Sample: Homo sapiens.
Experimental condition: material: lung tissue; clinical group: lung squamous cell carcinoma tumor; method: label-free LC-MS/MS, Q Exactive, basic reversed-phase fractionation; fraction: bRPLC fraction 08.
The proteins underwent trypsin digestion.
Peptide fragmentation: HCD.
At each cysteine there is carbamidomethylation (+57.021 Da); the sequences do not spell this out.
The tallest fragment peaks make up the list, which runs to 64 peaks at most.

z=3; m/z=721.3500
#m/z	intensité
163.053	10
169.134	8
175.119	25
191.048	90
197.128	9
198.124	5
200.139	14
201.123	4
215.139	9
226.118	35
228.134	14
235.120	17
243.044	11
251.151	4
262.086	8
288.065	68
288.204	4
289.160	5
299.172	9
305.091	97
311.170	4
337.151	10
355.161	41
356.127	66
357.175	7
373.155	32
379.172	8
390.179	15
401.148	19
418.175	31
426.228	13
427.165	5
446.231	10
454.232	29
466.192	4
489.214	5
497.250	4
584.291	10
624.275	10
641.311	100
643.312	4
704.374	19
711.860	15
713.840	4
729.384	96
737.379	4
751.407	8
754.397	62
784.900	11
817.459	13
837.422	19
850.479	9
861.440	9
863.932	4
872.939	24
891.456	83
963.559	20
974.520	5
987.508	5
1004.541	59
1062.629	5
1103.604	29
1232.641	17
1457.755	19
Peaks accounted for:
641.31 → y6
305.09 → b2
729.38 → y13++
191.05 → b1
891.46 → y8
288.07 → b2-NH3
754.40 → y7
1004.54 → y9
355.16 → int(EPQ)
226.12 → int(PQ)
418.18 → b3
454.23 → int(PQEV)
1103.60 → y10
175.12 → y1
872.94 → y16++
837.42 → y15++
704.37 → int(PQEVLH)
1457.76 → y13
401.15 → b3-NH3
1232.64 → y11
390.18 → a3
200.14 → int(NL-CO)
228.13 → int(NL)
784.90 → y14-H2O++
584.29 → y5
337.15 → int(EPQ-H2O)
163.05 → a1
446.23 → y8++
299.17 → int(NLA)
357.18 → int(QEV)
198.12 → int(PQ-CO)
987.51 → y9-NH3
289.16 → y2
489.21 → b4
251.15 → int(LH)
863.93 → y16-H2O++
Ranked matches:
- [Carbamyl]-M[Oxidation]NLASEPQEVLHIGSAHNR	99%
Modifications: carbamylation on the N-terminus and oxidation on M1 | Formula: C89H144N30O31S | Monoisotopic mass: 2161.0334 Da | Intensity explained: 78% | Bonds covered: 14 of 18 | Protein: PDZ and LIM domain protein 1 (PDLIM1, O00151) | Protein positions: 104-122 | Protein's organism: Homo sapiens | Observed mass: 2161.028 Da | Residues whose order the peaks leave open: S5-E6, P7-Q8, S15-H17